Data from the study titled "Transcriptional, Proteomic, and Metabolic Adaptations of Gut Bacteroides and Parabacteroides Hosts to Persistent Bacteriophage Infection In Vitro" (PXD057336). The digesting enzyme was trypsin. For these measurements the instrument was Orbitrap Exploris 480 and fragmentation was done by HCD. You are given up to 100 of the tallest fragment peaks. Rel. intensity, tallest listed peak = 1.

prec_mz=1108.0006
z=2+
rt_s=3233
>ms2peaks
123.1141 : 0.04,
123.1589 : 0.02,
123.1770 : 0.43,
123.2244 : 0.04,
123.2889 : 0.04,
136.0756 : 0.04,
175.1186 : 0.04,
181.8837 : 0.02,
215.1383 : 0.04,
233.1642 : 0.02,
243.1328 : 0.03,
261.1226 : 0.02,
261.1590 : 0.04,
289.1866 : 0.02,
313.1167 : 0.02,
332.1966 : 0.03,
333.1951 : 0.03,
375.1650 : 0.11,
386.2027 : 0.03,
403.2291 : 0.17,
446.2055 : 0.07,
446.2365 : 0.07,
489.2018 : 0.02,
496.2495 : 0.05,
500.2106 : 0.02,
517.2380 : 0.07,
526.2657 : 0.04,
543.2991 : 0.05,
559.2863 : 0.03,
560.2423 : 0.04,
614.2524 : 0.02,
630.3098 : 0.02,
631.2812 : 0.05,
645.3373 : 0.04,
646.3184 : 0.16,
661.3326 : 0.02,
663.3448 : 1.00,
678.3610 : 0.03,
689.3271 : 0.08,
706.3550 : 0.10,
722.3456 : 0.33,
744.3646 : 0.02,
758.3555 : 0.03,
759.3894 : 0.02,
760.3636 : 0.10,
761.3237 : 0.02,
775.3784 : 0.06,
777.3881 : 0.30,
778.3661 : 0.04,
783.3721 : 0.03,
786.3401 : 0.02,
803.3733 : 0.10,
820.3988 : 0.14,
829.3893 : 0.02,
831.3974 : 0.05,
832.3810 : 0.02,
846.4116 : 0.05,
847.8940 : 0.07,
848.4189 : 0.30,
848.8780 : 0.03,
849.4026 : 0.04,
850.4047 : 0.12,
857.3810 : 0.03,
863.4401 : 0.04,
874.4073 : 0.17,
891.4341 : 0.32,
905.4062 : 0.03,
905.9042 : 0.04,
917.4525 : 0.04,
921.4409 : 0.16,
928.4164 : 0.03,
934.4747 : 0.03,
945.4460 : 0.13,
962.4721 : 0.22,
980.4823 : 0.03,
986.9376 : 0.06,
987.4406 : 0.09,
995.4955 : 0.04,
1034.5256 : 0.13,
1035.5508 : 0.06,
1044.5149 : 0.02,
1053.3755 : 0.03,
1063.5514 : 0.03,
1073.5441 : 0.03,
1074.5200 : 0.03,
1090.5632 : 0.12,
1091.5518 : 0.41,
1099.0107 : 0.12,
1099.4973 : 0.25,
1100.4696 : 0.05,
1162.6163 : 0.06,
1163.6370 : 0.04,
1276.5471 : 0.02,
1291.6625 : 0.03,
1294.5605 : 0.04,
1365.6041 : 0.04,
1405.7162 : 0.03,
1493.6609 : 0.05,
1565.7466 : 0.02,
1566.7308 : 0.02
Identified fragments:
y1	175.1186
y4	496.2495
y6	722.3456
y7	850.4047
y8	921.4409
y9	1034.5256
y10	1162.6163
y11	1291.6625
y12	1405.7162
y13	1565.7466
y13^2+	783.3721
y14^2+	847.8940
y15^2+	905.4062
y16^2+	986.9376
b2	243.1328
b8	1053.3755
b10	1294.5605
b11	1365.6041
b12	1493.6609
b10-H2O	1276.5471
a2	215.1383
p-NH3^2+	1099.4973
imm. Y	136.0756
y15^2+ iso1	905.9042
y16^2+ iso1	987.4406
Matches:
1. EIYDEC(cam)NEKLAQPEYSAR | 99%
Modified residues: carbamidomethylation on C6
Calculated mass: 2213.9899 Da
Mass error: -1.5 ppm
Backbone bonds with an ion: 13 of 17
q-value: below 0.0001